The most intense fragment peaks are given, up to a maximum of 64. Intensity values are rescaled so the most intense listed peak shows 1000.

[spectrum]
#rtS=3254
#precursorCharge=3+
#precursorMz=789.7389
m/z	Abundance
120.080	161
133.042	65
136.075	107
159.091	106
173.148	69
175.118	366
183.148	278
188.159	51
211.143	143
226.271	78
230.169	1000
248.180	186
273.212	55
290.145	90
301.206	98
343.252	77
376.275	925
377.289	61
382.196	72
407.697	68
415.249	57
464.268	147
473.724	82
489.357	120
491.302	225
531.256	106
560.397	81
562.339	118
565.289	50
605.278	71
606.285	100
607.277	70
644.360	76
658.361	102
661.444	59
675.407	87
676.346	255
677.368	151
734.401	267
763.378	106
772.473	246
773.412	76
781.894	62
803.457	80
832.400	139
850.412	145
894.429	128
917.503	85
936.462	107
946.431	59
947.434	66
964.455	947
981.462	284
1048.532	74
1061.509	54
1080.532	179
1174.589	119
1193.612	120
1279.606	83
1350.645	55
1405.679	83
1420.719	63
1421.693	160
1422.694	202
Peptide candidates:
* (+229.16)-FSPN(+0.98)SSNPIIVSC(+57.02)GWDK(+229.16)	high
Modifications: a TMT 6/10/11-plex tag on the N-terminus, deamidation on N4, carbamidomethylation on C13 and a TMT 6/10/11-plex tag on K17 | Elemental formula: C100[13C]8H165N23[15N]2O32S | Matched intensity: 60% | Bond coverage: 13 of 16 | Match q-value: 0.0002 | Source protein: Small ribosomal subunit protein RACK1 (RACK1, P63244) | Precursor neutral mass: 2366.195 Da
Peak annotations: 120.080 = F immonium, 133.042 = C(cam) immonium, 159.091 = W immonium, 183.148 = int PI-CO, 211.143 = int PI, 230.169 = cleaved tag, 376.275 = y(1), 464.268 = b(2), 491.302 = y(2), 676.346 = b(4), 734.401 = y(4), 763.378 = b(5), 832.400 = b(6)-H2O, 850.412 = b(6), 894.429 = y(5), 936.462 = a(7), 947.434 = b(7)-NH3, 964.455 = b(7), 981.462 = y(6), 1061.509 = b(8), 1080.532 = y(7), 1174.589 = b(9), 1193.612 = y(8)

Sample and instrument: Source organism: Homo sapiens. Sample conditions: strain: SaOS-2; material: osteosarcoma cells; tmt mix: MST4 overexpression and empty vector control, three replicates each. The peptides come from proteins digested with trypsin. MS instrument: Orbitrap Fusion | fragmentation: HCD.